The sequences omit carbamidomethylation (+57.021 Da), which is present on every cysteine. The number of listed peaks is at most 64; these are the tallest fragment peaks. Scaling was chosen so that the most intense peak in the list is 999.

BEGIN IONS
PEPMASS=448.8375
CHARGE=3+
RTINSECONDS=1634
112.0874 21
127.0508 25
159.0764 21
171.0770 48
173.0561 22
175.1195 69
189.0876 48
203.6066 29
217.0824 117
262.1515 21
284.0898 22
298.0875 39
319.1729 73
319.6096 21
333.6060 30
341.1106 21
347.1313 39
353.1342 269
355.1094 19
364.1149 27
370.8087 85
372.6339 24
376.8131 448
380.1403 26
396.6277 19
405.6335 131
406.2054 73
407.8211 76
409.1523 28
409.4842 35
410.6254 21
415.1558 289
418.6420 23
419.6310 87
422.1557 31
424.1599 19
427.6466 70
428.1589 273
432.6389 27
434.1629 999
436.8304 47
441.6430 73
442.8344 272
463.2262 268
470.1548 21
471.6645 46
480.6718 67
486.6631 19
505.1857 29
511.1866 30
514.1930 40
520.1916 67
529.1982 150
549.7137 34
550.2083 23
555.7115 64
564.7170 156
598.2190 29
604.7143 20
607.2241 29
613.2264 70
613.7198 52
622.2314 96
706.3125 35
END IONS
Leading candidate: TDAPSEGGEGSGSR and a calcium ion in place of two protons (+37.947 Da), position not fixed by the fragments (fairly high)
Precursor neutral mass: 1343.491 Da
Assignments: 112.0874 imm R-NH3 | 175.1195 y1 | 189.0876 a2 | 203.6066 y4²⁺ | 217.0824 b2 | 262.1515 y2 | 319.1729 y3 | 353.1342 y11³⁺ | 376.8131 y12³⁺ | 406.2054 y4 | 415.1558 y13³⁺ | 442.8344 parent-H2O³⁺ | 463.2262 y5 | 471.6645 y10-H2O²⁺ | 480.6718 y10²⁺ | 520.1916 y11-H2O²⁺ | 529.1982 y11²⁺ | 555.7115 y12-H2O²⁺ | 564.7170 y12²⁺ | 613.2264 y13-H2O²⁺ | 613.7198 y13-NH3²⁺ | 622.2314 y13²⁺ | 706.3125 y8

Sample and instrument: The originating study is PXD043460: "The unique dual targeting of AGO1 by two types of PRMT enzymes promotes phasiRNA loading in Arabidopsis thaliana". The sample comes from Arabidopsis thaliana. The study examines arginine methylation of the Arabidopsis silencing effector AGO1 and the PRMT enzymes responsible. An AGO1 protein band excised from SDS-PAGE was digested and analysed by LC-MS/MS to map symmetric and asymmetric arginine dimethylation sites. The sample: extract: in-gel trypsin digest. Proteolysis was carried out with trypsin. MS used: Q Exactive.